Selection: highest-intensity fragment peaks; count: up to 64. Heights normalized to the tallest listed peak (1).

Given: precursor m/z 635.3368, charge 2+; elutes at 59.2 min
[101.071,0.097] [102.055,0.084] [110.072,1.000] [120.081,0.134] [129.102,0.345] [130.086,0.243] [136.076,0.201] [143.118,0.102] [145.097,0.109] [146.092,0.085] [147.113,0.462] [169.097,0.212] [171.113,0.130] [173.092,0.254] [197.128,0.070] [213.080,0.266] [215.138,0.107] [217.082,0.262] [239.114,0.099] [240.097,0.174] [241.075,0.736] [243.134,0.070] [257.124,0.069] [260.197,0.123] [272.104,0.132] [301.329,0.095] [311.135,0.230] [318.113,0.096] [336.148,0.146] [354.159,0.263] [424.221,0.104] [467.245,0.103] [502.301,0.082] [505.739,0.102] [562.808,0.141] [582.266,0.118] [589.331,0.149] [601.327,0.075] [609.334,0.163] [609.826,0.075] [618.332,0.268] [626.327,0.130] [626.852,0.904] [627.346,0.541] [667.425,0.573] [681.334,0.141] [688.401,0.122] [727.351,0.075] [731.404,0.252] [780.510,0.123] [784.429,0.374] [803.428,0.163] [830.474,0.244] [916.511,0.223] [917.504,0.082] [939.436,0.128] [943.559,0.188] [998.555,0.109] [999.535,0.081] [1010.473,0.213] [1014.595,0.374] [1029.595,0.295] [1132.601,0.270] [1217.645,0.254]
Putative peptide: HCILDVSGNAIK 0.99
Mods: none; Chemical formula: C54H92N16O17S; Bond coverage: 10 of 11; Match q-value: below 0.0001; Measured neutral mass: 1268.659 Da; Order taken from the database: G8-N9
Fragment annotation: {"y1": 147.113, "y2": 260.197, "y5": 502.301, "y6": 589.331, "y7": 688.401, "y8": 803.428, "y9": 916.511, "y10": 1029.595, "y11": 1132.601, "b2": 241.075, "b3": 354.159, "b4": 467.245, "b5": 582.266, "b6": 681.334, "b9": 939.436, "b10": 1010.473, "b10^2": 505.739, "y1-H2O": 129.102, "y1-NH3": 130.086, "b3-H2O": 336.148, "a2": 213.080, "precursor-H2O^2": 626.327, "immonium H": 110.072}

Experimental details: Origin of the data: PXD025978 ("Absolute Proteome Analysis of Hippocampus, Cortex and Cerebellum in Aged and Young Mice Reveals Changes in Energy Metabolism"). Source organism: Mus musculus. Sample details: strain: C57BL/10J; extract: SDS lysate, MED FASP LysC and trypsin digest. Proteins were digested with trypsin. MS2 spectra: HCD, acquired on Q Exactive HF.